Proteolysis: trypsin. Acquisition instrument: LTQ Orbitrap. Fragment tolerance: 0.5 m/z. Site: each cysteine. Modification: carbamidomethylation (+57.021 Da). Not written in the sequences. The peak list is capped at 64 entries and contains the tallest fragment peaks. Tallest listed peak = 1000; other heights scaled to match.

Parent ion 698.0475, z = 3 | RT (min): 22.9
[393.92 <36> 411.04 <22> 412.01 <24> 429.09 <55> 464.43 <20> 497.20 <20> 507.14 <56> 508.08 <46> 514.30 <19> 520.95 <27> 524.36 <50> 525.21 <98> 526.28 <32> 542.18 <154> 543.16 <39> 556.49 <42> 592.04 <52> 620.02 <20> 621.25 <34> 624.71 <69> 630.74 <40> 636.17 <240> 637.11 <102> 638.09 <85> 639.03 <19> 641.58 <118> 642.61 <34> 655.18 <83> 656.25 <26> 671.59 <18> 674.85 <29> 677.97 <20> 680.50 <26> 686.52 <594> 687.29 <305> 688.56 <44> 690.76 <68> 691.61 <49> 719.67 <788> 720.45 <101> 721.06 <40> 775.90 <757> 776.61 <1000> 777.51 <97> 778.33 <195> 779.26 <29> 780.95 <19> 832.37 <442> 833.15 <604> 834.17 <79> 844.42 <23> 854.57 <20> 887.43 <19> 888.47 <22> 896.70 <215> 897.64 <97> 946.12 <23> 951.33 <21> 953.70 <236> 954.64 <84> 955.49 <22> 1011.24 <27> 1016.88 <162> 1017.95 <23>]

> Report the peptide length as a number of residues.
Length: 19 residues.

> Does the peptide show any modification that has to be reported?
No, none.

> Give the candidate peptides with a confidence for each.
#1 ADNQILGVVAALQQQRPDR | very strong

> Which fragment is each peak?
429.09	b4
525.21	b5-NH3 or y4-H2O
542.18	b5
556.49	y9++
636.17	y17+++
641.58	y11++
655.18	b6
656.25	b6 iso1
719.67	y13++
775.90	y14++ or b15++
832.37	y15++
896.70	y16++
953.70	y17++
1011.24	y18++